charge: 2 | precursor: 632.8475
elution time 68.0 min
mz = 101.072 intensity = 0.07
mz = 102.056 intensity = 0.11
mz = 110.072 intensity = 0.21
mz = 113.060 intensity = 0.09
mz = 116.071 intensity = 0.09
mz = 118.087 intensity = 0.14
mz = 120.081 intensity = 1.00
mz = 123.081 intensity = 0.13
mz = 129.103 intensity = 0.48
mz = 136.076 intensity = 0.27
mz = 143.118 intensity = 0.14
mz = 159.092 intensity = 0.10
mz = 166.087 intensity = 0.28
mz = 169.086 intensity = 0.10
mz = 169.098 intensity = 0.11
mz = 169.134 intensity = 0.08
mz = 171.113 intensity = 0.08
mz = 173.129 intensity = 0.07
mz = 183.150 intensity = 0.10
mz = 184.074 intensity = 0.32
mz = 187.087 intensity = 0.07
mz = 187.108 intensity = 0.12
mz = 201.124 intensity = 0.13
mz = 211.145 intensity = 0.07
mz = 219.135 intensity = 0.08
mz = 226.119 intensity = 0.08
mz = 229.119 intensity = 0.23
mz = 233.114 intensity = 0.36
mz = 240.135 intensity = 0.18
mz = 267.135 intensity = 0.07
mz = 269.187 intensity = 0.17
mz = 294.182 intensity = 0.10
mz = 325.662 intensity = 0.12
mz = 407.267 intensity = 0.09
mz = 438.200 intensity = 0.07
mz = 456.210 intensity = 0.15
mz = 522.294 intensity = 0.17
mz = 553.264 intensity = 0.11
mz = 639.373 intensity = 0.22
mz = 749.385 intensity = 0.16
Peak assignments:
ion	m/z
immonium E	102.056
y1	118.087
a2	143.118
b2	171.113
y2	233.114
y6	639.373
Peptide call: AVPAASEPPVLDV - strong, 90%
Mods: none; Theoretical neutral mass: 1263.6711 Da; Precursor mass error: +7.4 ppm; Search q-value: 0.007; Protein: Cytochrome b-c1 complex subunit Rieske, mitochondrial (Uqcrfs1, Q9CR68); Location: 33-45; Protein's organism: Mus musculus; Order taken from the database: A1-V2, P3-E7, P8-L11

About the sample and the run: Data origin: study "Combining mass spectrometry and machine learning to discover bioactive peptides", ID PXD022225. Taxon: Mus musculus. Sample preparation did not include digestion with a protease. Peptides were fragmented with HCD.